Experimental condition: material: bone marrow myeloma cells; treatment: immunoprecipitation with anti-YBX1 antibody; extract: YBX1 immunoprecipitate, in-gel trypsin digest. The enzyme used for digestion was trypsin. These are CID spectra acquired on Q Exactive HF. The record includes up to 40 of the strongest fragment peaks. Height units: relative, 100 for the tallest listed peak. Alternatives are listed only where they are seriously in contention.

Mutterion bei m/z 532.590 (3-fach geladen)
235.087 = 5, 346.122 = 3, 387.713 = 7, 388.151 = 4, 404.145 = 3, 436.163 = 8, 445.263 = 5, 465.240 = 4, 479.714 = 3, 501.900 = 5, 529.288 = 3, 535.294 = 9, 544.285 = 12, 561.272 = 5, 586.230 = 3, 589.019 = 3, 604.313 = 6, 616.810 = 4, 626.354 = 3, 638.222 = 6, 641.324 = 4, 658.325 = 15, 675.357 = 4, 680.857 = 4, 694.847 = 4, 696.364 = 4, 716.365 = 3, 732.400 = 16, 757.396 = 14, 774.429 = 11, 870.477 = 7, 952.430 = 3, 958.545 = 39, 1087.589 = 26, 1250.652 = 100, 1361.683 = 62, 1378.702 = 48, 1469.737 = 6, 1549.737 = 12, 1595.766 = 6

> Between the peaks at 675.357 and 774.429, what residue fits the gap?
Observed difference: 99.072. Matching residue: valine (V). Residue mass: 99.068.

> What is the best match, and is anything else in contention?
{"[+57.0215]-C[+57.0215]QYEALVETNRR": "90%"}

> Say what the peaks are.
- b2, 346.122
- y6^2, 387.713
- y3, 445.263
- y4-NH3, 529.288
- y9-H2O^2, 535.294
- b4, 638.222
- y5-NH3, 658.325
- y5, 675.357
- y11-H2O^2, 680.857
- y6-NH3, 757.396
- y6, 774.429
- y7-NH3, 870.477
- y8, 958.545
- y9, 1087.589
- y10, 1250.652
- y11-NH3, 1361.683
- y11, 1378.702
- precursor, 1595.766

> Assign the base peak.
At m/z 1250.652 the ion is y10, which denotes the last 10 residues (YEALVETNRR), charge 1+.